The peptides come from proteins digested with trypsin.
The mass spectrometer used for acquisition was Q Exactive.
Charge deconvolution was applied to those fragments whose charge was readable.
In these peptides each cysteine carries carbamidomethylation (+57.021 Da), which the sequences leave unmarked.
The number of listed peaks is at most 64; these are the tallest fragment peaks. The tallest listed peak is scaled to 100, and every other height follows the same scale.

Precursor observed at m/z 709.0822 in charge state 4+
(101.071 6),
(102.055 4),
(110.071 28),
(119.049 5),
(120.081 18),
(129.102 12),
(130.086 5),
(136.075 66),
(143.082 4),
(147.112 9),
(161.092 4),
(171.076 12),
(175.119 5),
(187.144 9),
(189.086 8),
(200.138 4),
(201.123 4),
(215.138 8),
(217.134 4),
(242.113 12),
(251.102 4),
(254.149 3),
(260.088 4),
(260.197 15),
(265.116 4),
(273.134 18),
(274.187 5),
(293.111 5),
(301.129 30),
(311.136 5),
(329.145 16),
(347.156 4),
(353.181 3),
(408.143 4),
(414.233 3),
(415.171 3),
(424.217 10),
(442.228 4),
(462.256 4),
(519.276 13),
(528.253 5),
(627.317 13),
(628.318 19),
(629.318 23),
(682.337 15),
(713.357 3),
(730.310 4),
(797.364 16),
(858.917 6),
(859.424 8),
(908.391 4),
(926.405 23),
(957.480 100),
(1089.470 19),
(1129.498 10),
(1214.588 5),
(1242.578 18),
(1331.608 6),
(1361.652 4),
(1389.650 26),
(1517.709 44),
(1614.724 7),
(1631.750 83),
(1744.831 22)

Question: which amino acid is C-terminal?
Residue: lysine (K).

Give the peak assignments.
mz,ion
147.11,y1
260.20,y2
462.26,y4
519.28,y5
682.34,y6
797.36,y7
926.41,y8
1089.47,y9
301.13,b2
415.17,b4
528.25,b5
730.31,b7
1129.50,b10
1242.58,b11
1389.65,b12
1517.71,b13
1631.75,b14
1744.83,b15
129.10,y1-H2O
130.09,y1-NH3
908.39,y8-H2O
1614.72,b14-NH3
273.13,a2
1214.59,a11
1361.65,a12
201.12,LS internal
260.09,GSD internal
265.12,YE-CO internal
293.11,YE internal
101.07,imm(Q)
102.06,imm(E)
110.07,imm(H)
120.08,imm(F)
136.08,imm(Y)

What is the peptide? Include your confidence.
HYGGLSDQDRIFQNLYEN(deam)YGSDLK
ID confidence: confident

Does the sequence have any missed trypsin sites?
1, after R10.